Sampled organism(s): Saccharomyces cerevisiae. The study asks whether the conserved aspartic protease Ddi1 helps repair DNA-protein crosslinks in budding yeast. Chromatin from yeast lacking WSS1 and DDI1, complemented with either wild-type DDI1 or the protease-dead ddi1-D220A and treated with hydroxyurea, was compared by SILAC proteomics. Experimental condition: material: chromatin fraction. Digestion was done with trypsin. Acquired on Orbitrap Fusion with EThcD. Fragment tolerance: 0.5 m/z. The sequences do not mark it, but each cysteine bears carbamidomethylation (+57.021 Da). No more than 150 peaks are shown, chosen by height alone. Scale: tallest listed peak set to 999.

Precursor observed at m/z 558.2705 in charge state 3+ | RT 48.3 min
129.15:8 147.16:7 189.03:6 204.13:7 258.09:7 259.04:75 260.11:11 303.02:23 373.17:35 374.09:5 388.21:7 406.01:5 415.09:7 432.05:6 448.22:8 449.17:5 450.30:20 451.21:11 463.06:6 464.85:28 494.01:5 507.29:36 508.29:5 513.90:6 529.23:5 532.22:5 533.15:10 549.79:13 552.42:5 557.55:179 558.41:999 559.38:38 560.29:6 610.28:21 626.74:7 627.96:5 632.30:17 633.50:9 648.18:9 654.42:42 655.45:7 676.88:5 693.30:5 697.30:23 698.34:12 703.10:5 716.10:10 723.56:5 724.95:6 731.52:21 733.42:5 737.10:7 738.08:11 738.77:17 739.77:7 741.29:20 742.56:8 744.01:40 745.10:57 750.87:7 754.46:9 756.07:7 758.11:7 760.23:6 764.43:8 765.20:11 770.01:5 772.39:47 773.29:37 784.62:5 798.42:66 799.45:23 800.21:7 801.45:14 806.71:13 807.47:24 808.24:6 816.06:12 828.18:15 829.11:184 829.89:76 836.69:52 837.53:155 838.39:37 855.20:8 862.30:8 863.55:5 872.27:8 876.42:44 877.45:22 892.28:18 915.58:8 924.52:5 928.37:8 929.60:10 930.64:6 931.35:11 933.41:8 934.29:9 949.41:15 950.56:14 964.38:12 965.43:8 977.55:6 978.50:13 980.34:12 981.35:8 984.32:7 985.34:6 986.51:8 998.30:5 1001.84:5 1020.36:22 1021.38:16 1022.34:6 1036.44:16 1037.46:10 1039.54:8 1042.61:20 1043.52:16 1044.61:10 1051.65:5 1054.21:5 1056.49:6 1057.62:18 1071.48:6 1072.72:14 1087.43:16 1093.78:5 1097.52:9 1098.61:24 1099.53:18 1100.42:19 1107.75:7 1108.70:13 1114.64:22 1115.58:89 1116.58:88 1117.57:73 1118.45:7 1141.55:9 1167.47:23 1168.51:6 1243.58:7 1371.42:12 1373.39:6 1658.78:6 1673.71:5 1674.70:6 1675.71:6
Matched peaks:
| m/z | ion |
|---|---|
| 129.15 | y1-H2O+ |
| 204.13 | y2+ |
| 258.09 | a2+ |
| 373.17 | y7++ |
| 448.22 | y4+ |
| 450.30 | c3+ |
| 464.85 | b8++ |
| 507.29 | c4+ |
| 533.15 | z5+ |
| 632.30 | z6+ |
| 654.42 | c5+ |
| 741.29 | c6+ |
| 744.01 | c13++ |
| 798.42 | c7+ |
| 876.42 | z8+ |
| 933.41 | z9+ |
| 949.41 | y9+ |
| 1020.36 | z10+ |
| 1036.44 | y10+ |
| 1042.61 | c9+ |
| 1141.55 | c10+ |
| 1167.47 | z11+ |
Best candidate: ERFGFSGFPVTEDGK [almost certain, 99%]
Monoisotopic mass: 1671.7893 Da; Precursor error: +0.2 ppm; Bonds covered: 10 of 14; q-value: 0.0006; Protein: Inosine-5'-monophosphate dehydrogenase 3 (IMD3, P50095); Location: 142-156; Order not fixed by the main ion series: E1-F3, E12-D13, G14-K15